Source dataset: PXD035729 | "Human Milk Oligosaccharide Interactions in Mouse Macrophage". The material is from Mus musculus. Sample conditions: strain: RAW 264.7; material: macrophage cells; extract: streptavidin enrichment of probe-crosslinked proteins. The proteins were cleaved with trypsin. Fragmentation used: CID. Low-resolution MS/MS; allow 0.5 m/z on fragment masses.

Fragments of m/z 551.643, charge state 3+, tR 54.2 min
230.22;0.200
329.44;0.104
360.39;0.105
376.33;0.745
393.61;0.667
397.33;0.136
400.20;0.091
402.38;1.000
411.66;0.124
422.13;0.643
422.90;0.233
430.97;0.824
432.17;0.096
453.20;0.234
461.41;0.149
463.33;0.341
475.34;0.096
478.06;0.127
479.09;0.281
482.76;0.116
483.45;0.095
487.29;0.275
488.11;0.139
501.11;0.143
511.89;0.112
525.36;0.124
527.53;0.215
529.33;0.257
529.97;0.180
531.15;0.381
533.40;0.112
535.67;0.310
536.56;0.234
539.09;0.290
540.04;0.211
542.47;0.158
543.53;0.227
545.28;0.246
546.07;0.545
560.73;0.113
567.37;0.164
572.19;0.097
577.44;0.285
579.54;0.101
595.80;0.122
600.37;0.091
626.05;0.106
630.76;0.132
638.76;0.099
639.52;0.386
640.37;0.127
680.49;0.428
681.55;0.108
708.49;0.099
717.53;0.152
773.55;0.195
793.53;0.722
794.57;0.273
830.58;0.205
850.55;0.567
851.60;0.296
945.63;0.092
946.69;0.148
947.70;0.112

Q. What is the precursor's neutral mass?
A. 1651.907 Da. Working: subtract the proton mass 1.00728 from the m/z, then multiply by 3.

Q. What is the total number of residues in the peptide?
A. 14 residues in total.

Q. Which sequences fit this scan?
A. STHGLAILGPENSK(+229.16) - confident

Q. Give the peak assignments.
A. 376.33 -> y1+; 463.33 -> y2+; 577.44 -> y3+; 402.38 -> y5++; 430.97 -> y6++; 487.29 -> y7++; 579.54 -> y9++; 567.37 -> b6+; 680.49 -> b7+; 793.53 -> b8+; 397.33 -> b8++; 850.55 -> b9+; 539.09 -> b11++; 595.80 -> b12++; 639.52 -> b13++; 529.97 -> b11-H2O++; 546.07 -> parent-H2O+++; 681.55 -> b7+ isotope; 794.57 -> b8+ isotope; 851.60 -> b9+ isotope